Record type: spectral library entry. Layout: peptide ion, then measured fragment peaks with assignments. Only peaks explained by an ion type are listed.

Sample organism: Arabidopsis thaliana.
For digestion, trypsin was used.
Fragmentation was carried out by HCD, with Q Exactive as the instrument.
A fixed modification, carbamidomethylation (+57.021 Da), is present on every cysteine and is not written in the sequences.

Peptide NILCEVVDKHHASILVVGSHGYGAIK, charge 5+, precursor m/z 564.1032
200.140 100 a2
228.135 26 b2
341.220 6 b3
373.204 6 y7^2+
445.231 8 y9^2+
445.733 8 y9^2+ M+1
494.764 26 y10^2+
536.967 6 y16^3+
544.300 16 y11^2+
600.840 7 y12^2+
625.353 7 y18^3+
696.719 13 y20^3+
700.901 7 y14^2+
729.742 7 y21^3+
736.415 6 y15^2+
772.752 19 y22^3+
796.439 6 y16-17^2+
826.105 8 y23^3+
889.454 20 y9
988.520 10 y10
Match probability: 99%